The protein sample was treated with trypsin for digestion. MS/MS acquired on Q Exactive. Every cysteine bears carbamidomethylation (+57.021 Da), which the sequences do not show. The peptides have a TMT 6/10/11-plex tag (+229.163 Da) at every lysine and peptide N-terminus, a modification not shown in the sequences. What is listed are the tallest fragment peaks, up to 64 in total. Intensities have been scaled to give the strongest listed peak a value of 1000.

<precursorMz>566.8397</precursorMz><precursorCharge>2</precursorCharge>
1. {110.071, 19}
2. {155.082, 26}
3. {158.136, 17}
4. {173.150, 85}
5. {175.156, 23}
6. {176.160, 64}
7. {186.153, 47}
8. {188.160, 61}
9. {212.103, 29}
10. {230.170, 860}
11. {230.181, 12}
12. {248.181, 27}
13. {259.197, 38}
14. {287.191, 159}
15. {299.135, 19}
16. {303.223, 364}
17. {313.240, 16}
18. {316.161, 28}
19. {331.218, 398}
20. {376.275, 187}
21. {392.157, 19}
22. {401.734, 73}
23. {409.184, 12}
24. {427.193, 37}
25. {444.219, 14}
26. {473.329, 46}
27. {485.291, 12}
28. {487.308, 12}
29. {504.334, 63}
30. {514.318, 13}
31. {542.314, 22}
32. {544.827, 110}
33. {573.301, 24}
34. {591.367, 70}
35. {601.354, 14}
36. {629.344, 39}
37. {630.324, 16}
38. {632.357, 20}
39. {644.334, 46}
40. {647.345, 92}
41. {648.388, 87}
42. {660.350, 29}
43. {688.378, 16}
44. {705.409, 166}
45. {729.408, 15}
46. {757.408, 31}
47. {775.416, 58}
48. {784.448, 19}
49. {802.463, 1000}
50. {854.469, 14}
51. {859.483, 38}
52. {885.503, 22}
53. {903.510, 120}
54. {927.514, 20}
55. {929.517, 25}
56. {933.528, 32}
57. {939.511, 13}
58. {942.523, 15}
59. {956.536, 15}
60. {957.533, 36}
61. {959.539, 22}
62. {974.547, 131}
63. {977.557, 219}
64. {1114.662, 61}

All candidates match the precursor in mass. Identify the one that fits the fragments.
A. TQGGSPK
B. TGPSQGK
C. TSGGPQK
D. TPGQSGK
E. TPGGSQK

Best fit: E
Matched b and y ions per candidate: 7 for A, 7 for B, 7 for C, 8 for D and 12 for E.

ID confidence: 99%
Matched peaks: {"y1": 376.275, "y2": 504.334, "y3": 591.367, "y4": 648.388, "y5": 705.409, "y6": 802.463, "y6++": 401.734, "b1": 331.218, "b3": 485.291, "b4": 542.314, "b5": 629.344, "b6": 757.408, "y2-NH3": 487.308, "y5-NH3": 688.378, "y6-H2O": 784.448, "a1": 303.223, "a4": 514.318, "a5": 601.354, "a6": 729.408, "int PG": 155.082, "int PGG": 212.103, "int PGGS": 299.135, "int PGGSQ": 427.193, "cleaved tag": 230.170}